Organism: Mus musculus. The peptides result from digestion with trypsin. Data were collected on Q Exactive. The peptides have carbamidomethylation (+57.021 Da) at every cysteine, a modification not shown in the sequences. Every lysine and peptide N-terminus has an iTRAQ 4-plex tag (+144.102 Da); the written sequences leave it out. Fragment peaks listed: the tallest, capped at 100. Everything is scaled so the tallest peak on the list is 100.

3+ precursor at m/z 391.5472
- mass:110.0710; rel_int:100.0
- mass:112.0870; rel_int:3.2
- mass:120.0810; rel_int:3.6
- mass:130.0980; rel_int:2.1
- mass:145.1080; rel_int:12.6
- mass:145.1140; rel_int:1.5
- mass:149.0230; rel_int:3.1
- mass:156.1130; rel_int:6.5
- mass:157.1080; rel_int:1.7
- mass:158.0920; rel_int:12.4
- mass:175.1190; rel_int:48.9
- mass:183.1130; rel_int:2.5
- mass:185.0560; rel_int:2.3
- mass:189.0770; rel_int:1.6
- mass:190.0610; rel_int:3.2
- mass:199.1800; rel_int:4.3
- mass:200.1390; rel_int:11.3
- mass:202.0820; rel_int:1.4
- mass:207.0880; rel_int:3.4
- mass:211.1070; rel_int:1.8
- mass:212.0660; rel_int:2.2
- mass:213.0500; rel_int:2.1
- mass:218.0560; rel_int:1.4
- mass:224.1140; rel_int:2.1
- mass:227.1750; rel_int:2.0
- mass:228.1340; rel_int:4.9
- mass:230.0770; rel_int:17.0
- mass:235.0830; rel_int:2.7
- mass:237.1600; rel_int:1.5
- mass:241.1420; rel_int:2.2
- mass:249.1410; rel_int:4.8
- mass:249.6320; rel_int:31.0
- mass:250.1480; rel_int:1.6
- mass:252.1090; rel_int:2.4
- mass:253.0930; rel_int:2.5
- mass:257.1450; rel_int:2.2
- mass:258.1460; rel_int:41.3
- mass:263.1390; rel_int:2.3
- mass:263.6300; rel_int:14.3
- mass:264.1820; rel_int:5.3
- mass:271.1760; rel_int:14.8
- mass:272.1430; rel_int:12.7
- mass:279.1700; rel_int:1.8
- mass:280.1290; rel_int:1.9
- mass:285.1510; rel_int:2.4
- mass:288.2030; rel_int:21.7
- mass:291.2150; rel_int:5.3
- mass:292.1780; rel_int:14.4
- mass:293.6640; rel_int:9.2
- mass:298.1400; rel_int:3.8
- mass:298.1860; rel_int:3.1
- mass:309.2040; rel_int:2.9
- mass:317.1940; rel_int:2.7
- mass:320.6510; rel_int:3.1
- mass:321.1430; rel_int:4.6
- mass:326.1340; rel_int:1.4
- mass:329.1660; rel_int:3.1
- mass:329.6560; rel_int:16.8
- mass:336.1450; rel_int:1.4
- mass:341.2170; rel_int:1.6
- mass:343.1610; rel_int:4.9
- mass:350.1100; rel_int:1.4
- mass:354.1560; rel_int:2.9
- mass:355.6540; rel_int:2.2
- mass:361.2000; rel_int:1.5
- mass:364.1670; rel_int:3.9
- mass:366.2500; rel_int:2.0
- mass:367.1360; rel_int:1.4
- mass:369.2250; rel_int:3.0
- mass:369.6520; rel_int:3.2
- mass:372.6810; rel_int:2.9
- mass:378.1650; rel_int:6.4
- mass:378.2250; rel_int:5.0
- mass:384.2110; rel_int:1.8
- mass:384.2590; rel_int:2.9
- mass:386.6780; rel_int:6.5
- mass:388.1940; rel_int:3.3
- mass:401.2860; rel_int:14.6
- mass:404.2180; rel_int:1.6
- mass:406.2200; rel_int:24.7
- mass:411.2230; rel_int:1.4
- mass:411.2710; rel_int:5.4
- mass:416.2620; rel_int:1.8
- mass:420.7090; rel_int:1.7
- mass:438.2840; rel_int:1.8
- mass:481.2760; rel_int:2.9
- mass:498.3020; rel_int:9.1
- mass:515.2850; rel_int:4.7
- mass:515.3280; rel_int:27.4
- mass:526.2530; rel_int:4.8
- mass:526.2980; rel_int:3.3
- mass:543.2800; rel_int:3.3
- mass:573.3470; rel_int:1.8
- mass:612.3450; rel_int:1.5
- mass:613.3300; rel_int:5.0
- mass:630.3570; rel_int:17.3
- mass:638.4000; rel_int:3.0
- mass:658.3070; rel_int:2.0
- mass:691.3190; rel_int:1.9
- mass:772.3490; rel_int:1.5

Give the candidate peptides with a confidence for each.
FNHDNLLR [very high]

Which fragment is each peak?
imm. H: 110.0710
imm. R-NH3: 112.0870
imm. F: 120.0810
whole tag: 145.1080
y(1)-H2O: 157.1080
y(1)-NH3: 158.0920
y(1): 175.1190
int. LL-CO: 199.1800
int. NL-CO: 200.1390
int. DN-CO: 202.0820
int. NH-CO: 224.1140
int. LL: 227.1750
int. NL: 228.1340
int. DN: 230.0770
int. NH: 252.1090
int. HD: 253.0930
b(3)-H2O++: 263.1390
b(3)-NH3++: 263.6300
a(1): 264.1820
y(2)-NH3: 271.1760
b(3)++: 272.1430
y(2): 288.2030
b(1): 292.1780
b(4)-H2O++: 320.6510
b(4)-NH3++: 321.1430
b(4)++: 329.6560
int. NLL: 341.2170
int. DNL: 343.1610
int. NHD: 367.1360
b(5)-NH3++: 378.1650
a(2): 378.2250
y(6)++: 384.2110
y(3)-NH3: 384.2590
b(5)++: 386.6780
y(3): 401.2860
b(2): 406.2200
y(4)-NH3: 498.3020
a(3): 515.2850
y(4): 515.3280
b(3)-NH3: 526.2530
b(3): 543.2800
y(5)-H2O: 612.3450
y(5)-NH3: 613.3300
y(5): 630.3570
b(4): 658.3070
b(5): 772.3490